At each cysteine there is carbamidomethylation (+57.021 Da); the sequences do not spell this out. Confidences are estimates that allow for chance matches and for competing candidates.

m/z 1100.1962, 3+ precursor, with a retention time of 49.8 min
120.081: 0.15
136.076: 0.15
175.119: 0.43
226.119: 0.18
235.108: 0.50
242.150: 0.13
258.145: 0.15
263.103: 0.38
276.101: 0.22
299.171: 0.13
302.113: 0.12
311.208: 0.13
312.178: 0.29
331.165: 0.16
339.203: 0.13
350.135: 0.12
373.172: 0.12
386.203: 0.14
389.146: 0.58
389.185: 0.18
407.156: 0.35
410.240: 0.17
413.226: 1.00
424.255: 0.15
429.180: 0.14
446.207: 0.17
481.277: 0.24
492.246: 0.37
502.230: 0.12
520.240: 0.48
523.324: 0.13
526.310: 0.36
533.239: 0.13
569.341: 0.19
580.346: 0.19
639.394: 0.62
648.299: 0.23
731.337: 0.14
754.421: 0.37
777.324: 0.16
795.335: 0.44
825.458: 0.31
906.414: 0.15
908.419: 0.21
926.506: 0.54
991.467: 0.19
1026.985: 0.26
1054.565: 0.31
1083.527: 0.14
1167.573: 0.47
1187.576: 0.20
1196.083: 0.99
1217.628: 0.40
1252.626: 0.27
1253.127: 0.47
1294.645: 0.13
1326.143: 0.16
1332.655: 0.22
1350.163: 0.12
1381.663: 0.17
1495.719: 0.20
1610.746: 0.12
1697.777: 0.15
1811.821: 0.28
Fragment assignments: {"y1": 175.119, "y2": 312.178, "y3": 413.226, "y4": 526.310, "y5": 639.394, "y6": 754.421, "y7": 825.458, "y8": 926.506, "y9": 1054.565, "y10": 1217.628, "y11": 1332.655, "y12": 1495.719, "y13": 1610.746, "y14": 1697.777, "y15": 1811.821, "y15^2+": 906.414, "y17^2+": 991.467, "y18^2+": 1026.985, "y19^2+": 1083.527, "y21^2+": 1167.573, "y22^2+": 1196.083, "y23^2+": 1252.626, "y24^2+": 1326.143, "b2": 263.103, "b3": 350.135, "b4": 407.156, "b5": 520.240, "b6": 648.299, "b7": 795.335, "b8": 908.419, "y22-NH3^2+": 1187.576, "y25-NH3^2+": 1381.663, "b4-H2O": 389.146, "b5-H2O": 502.230, "b7-CH4SO": 731.337, "b7-H2O": 777.324, "a2": 235.108, "a5": 492.246, "internal GPA": 226.119, "internal LQ": 242.150, "internal SGL": 258.145, "internal QM[Oxidation]": 276.101, "internal GLQ": 299.171, "internal IGPA": 339.203, "internal SGLQ": 386.203, "internal LQM[Oxidation]": 389.185, "internal PALAA": 424.255, "internal GLQM[Oxidation]": 446.207, "internal PALAAV": 523.324, "immonium F": 120.081, "immonium Y": 136.076, "y23^2+ isotope": 1253.127}
Rank 1: DFSGLQM[Oxidation]IGPALAAVNSDYDYQTADLITHR
Reliability: 0.99
PTMs: oxidation on M7
Chemical formula: C144H220N38O49S
Calculated monoisotopic mass: 3297.5612 Da
Precursor error: +1.7 ppm
Explained intensity: 89%
Bonds covered: 26 of 29
Species: Legionella pneumophila
Order not shown by the fragments: D1-F2, P10-A11, A14-V15

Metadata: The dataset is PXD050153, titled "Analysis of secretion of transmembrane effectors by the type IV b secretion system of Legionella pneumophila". Sample from Legionella pneumophila. enzyme=trypsin. Instrument = Q Exactive; fragmentation = HCD.